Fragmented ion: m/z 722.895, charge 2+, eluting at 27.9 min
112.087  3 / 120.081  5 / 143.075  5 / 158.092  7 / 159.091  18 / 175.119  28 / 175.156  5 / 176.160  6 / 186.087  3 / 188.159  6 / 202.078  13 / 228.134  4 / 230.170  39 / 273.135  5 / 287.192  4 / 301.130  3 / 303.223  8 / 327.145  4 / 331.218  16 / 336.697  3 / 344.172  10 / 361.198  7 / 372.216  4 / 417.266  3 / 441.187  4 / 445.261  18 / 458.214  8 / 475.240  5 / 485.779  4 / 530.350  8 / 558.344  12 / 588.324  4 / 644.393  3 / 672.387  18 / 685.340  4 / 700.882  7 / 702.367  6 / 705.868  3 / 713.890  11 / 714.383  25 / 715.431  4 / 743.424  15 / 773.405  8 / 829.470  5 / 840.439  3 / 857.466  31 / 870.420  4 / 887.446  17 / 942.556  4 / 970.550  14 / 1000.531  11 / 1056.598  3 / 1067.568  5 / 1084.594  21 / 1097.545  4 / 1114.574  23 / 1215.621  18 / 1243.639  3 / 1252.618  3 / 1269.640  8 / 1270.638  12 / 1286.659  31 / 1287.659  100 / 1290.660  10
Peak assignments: 175.119 is y(1), 361.198 is y(2), 475.240 is y(3), 588.324 is y(4), 702.367 is y(5), 773.405 is y(6), 887.446 is y(7), 1000.531 is y(8), 1114.574 is y(9), 331.218 is b(1), 445.261 is b(2), 558.344 is b(3), 672.387 is b(4), 743.424 is b(5), 857.466 is b(6), 970.550 is b(7), 1084.594 is b(8), 158.092 is y(1)-NH3, 344.172 is y(2)-NH3, 458.214 is y(3)-NH3, 685.340 is y(5)-NH3, 870.420 is y(7)-NH3, 1097.545 is y(9)-NH3, 840.439 is b(6)-NH3, 1067.568 is b(8)-NH3, 303.223 is a(1), 417.266 is a(2), 530.350 is a(3), 644.393 is a(4), 715.431 is a(5), 829.470 is a(6), 942.556 is a(7), 1056.598 is a(8), 713.890 is precursor-H2O²⁺, 714.383 is precursor-NH3²⁺, 186.087 is internal-NA, 228.134 is internal-NL, 273.135 is internal-NW-CO, 301.130 is internal-NW, 112.087 is immonium R-NH3, 159.091 is immonium W, 230.170 is intact tag
What it could be:
1. [TMT6plex]-TNLNANLNWR	0.99
Formula: C60[13C]4H102N19[15N]O18
Calculated monoisotopic mass: 1443.7786 Da
Protein match: TonB-dependent receptor (EU348_09535, A0A411DM21)
Position in protein: 266-275
Observed mass: 1443.775 Da
Residues whose order the peaks leave open: none

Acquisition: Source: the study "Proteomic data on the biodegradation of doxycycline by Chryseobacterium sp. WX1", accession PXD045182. The origin of the sample is Chryseobacterium sp. P567. Sample details: strain: WX1; material: cells; time: 24 h; medium: doxycycline degradation medium. The peptides come from proteins digested with trypsin. Precursors were fragmented using HCD; instrument: Orbitrap Exploris 480.